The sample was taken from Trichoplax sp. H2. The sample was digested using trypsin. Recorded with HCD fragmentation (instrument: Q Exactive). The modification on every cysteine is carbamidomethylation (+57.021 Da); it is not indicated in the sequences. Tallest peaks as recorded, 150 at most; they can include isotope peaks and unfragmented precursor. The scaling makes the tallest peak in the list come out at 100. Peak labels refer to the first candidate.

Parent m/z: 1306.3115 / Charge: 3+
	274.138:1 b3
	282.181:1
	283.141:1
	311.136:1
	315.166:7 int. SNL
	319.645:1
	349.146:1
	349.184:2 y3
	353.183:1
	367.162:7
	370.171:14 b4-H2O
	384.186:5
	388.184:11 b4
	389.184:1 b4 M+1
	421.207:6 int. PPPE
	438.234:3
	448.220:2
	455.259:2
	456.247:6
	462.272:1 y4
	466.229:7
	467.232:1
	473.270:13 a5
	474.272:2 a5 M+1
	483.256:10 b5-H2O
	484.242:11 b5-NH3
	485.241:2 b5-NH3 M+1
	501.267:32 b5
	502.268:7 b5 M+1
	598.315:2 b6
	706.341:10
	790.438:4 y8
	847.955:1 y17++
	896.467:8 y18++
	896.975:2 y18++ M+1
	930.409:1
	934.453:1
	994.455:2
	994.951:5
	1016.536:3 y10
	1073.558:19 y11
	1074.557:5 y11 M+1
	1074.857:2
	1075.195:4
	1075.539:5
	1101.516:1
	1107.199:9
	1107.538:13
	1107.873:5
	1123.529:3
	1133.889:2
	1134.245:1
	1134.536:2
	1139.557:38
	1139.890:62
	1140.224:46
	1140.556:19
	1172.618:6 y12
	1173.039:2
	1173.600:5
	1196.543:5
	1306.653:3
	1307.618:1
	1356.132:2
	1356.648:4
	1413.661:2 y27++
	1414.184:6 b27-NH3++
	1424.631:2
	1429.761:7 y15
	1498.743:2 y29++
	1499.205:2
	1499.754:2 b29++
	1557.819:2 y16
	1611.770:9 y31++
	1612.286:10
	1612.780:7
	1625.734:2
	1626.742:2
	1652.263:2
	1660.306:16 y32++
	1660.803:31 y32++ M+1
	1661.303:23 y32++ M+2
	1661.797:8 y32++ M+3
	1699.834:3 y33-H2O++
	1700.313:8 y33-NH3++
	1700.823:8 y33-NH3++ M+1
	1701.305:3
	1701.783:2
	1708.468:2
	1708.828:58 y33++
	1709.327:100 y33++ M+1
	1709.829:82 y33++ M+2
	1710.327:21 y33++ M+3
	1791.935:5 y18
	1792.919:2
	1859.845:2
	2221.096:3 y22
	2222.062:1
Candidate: SVSNLPPPEGIDVEFDEVSNPHQGTVVGPEGGTLISSR [0.99]
Modifications: none | Molecular formula: C169H266N46O61 | Precursor error: +0.0 ppm | Share of listed intensity explained: 63% | Bonds covered: 19 of 37 | Protein: Death domain-containing protein (TRIADDRAFT_24276, B3RVS2) | Position in protein: 20-57 | Order not fixed by the main ion series: S1-S3, P8-E9, G10-I11, D12-D16, E17-N20, G24-V26, G31-L34, S36-R38